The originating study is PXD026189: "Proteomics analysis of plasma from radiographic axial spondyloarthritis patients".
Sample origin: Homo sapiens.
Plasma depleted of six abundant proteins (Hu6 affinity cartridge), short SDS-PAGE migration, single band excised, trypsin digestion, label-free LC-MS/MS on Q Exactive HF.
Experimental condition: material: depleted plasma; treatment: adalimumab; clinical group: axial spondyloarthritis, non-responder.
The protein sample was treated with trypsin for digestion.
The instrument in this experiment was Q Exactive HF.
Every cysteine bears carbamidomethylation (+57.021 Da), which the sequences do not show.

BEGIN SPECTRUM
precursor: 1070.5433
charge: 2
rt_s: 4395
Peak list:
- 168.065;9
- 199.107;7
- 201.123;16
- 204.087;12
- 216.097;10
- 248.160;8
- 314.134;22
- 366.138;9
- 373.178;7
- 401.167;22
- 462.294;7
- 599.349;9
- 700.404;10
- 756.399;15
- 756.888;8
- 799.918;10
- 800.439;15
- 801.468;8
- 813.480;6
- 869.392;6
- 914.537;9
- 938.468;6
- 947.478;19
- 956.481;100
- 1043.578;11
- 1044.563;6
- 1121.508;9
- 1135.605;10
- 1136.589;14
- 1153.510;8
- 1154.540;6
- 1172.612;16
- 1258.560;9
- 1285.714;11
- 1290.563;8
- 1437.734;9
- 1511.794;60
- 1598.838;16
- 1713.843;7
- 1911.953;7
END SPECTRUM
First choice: DIPTN(+0.98)SPELEETLTHTITK [confident, 98%]
Formula: C92H150N22O36
Theoretical neutral mass: 2139.0583 Da
Precursor mass error: +6.4 ppm
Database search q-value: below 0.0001
Protein: Kininogen-1 (KNG1, P01042)
Species: Homo sapiens
Order taken from the database: D1-I2, P3-T4, P7-E8, T16-I17, T18-K19
Labelled peaks:
956.48 → y17++
1511.79 → y13
314.13 → int(PTN(+0.98))
401.17 → int(PTN(+0.98)S)
947.48 → y17-H2O++
1172.61 → y10
1598.84 → y14
201.12 → a2
756.40 → y13++
1043.58 → y9
1285.71 → y11
700.40 → y6
799.92 → y14++
914.54 → y8
599.35 → y5
248.16 → y2
1713.84 → y15
199.11 → int(PT)
462.29 → y4
1911.95 → y17
813.48 → y7